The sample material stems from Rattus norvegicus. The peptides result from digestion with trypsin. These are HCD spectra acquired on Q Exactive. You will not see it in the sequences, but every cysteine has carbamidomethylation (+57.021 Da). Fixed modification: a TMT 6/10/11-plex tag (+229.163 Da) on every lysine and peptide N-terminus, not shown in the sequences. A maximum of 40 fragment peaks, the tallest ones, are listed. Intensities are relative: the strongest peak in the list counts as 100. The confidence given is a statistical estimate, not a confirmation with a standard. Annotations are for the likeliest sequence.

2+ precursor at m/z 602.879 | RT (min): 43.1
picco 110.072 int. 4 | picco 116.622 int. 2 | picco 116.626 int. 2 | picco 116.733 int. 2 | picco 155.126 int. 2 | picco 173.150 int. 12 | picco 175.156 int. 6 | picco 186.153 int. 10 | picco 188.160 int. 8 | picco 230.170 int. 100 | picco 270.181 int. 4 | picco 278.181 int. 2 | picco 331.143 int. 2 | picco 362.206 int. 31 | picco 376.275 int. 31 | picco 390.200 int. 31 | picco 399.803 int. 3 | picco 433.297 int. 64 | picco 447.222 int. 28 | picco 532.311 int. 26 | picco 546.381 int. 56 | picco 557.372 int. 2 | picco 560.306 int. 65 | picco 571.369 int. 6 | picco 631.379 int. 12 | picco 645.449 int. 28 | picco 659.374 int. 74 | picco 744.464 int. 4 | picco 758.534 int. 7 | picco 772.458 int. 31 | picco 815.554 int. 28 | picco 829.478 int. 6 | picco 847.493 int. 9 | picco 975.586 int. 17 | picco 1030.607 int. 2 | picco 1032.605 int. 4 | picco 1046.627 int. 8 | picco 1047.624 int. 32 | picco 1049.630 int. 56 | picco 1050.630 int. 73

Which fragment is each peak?
230.170: tag ion, 270.181: int GLV, 362.206: a1, 376.275: y1, 390.200: b1, 433.297: y2, 447.222: b2, 532.311: a3, 546.381: y3, 560.306: b3, 631.379: a4, 645.449: y4, 659.374: b4, 744.464: a5, 758.534: y5, 772.458: b5, 815.554: y6, 829.478: b6

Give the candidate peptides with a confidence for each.
1. CGLVIGK (high)

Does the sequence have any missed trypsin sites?
None.